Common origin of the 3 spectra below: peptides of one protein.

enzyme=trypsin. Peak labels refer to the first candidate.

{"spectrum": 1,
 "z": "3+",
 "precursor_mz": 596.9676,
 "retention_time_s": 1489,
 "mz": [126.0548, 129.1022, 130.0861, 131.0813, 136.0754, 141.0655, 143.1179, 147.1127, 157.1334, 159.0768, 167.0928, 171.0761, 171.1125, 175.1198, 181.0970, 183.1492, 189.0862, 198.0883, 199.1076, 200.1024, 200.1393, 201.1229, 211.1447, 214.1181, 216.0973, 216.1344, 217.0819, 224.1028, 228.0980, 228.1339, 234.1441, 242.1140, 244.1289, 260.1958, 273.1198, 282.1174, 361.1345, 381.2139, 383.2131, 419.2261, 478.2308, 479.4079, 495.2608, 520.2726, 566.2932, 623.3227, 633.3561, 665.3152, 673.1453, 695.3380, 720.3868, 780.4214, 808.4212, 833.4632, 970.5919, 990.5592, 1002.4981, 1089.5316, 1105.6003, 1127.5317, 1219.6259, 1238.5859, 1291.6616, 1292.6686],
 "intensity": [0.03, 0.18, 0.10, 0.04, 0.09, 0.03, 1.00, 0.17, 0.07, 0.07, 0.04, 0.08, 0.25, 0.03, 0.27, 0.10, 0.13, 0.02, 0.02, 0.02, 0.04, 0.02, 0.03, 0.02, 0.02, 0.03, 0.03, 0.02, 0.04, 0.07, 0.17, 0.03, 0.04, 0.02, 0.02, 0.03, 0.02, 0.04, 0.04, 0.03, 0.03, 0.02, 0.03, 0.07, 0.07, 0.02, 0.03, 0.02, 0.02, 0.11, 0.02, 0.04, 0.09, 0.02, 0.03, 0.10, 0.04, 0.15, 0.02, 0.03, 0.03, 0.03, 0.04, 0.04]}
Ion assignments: {"y1-H2O": 129.1022, "y1-NH3": 130.0861, "int(GT-CO)": 131.0813, "int(GT-H2O)": 141.0655, "a2": 143.1179, "y1": 147.1127, "int(GT)": 159.0768, "b2": 171.1125, "int(TN-H2O)": 198.0883, "a3": 200.1393, "int(TN)": 216.0973, "y2-H2O": 216.1344, "b3": 228.1339, "y2": 234.1441, "int(GVS)": 244.1289, "int(TNG)": 273.1198, "int(SH(+57.02))": 282.1174, "y3": 381.2139, "y4-NH3": 478.2308, "y4": 495.2608, "y5": 566.2932, "y11²⁺": 623.3227, "y6": 695.3380, "y7": 808.4212, "y8": 1002.4981, "y9": 1089.5316}
Assignment: GLGTTNGVSH(+57.02)LEANFSK (prob. 0.90)

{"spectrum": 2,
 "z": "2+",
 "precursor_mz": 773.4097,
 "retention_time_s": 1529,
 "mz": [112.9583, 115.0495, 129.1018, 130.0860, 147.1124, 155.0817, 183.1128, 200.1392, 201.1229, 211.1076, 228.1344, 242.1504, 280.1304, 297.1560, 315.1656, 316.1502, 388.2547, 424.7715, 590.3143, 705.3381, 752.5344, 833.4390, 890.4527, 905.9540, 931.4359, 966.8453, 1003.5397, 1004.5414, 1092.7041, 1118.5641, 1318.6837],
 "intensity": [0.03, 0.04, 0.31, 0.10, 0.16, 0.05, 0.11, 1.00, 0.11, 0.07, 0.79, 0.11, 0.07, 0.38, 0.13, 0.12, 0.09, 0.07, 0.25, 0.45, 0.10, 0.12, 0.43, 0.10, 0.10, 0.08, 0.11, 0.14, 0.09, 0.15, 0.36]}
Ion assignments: {"y1-H2O": 129.1018, "y1-NH3": 130.0860, "y1": 147.1124, "int(LS-H2O)": 183.1128, "a2": 200.1392, "int(LS)": 201.1229, "b2-NH3": 211.1076, "b2": 228.1344, "int(LQ)": 242.1504, "b3-H2O": 297.1560, "b3": 315.1656, "int(SLD)": 316.1502, "y3": 388.2547, "y5": 590.3143, "y6": 705.3381, "y7": 833.4390, "y8": 890.4527, "y9": 1003.5397, "y10": 1118.5641, "y12": 1318.6837}
Assignment: NLSLDLGKN(+0.98)SDLQK (prob. 0.98)

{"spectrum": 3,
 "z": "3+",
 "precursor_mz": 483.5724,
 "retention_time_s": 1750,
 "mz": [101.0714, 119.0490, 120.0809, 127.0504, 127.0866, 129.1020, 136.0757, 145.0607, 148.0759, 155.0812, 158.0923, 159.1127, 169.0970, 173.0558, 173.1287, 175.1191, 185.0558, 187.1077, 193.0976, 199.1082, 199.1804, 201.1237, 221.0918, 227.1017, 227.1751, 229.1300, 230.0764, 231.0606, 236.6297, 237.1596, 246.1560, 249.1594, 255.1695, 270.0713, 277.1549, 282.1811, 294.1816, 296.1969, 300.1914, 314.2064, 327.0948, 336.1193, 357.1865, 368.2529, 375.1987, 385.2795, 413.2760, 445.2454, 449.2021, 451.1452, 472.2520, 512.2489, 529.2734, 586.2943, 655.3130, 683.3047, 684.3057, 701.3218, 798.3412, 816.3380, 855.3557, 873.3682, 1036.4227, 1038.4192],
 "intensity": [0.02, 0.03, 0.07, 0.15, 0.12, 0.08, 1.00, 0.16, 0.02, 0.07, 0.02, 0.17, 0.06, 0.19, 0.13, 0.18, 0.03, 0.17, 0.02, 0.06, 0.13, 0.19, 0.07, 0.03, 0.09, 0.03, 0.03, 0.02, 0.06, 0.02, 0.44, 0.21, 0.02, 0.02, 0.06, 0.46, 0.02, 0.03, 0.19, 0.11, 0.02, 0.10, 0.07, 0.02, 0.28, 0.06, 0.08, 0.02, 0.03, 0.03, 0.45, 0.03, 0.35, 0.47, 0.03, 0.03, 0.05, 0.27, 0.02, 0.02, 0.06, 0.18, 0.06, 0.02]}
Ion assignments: {"int(GP-CO)": 127.0866, "immonium Y": 136.0757, "int(GD-CO)": 145.0607, "int(GP)": 155.0812, "y1-NH3": 158.0923, "a2": 159.1127, "b2-H2O": 169.0970, "int(GD)": 173.0558, "int(SL-CO)": 173.1287, "y1": 175.1191, "b2": 187.1077, "int(YG-CO)": 193.0976, "int(PE-CO)": 199.1082, "int(LL-CO)": 199.1804, "int(SL)": 201.1237, "int(YG)": 221.0918, "int(PE)": 227.1017, "int(LL)": 227.1751, "y2-NH3": 229.1300, "int(N(+0.98)GG)": 230.0764, "int(DN(+0.98))": 231.0606, "y4²⁺": 236.6297, "y2": 246.1560, "int(LY-CO)": 249.1594, "int(LY)": 277.1549, "b3-H2O": 282.1811, "int(SLL-H2O)": 296.1969, "b3": 300.1914, "int(SLL)": 314.2064, "int(YGD)": 336.1193, "y3-H2O": 357.1865, "y3": 375.1987, "a4": 385.2795, "b4": 413.2760, "int(LYGD)": 449.2021, "int(YGDN(+0.98))": 451.1452, "y4": 472.2520, "y5-NH3": 512.2489, "y5": 529.2734, "y6": 586.2943, "y7-H2O": 683.3047, "y7": 701.3218, "y8-H2O": 798.3412, "y9-H2O": 855.3557, "y9": 873.3682}
Assignment: VSLLYGDN(+0.98)GGPEAR (prob. 0.99)

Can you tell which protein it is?
Cag pathogenicity island protein CagA (CagA, A0A097ZNM1, Helicobacter pylori).

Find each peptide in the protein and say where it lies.
VSLLYGDNGGPEAR (320-333), GLGTTNGVSHLEANFSK (523-539), NLSLDLGKNSDLQK (817-830).

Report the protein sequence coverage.
Of the 1177 residues in the protein, the peptides cover 45, or 4%.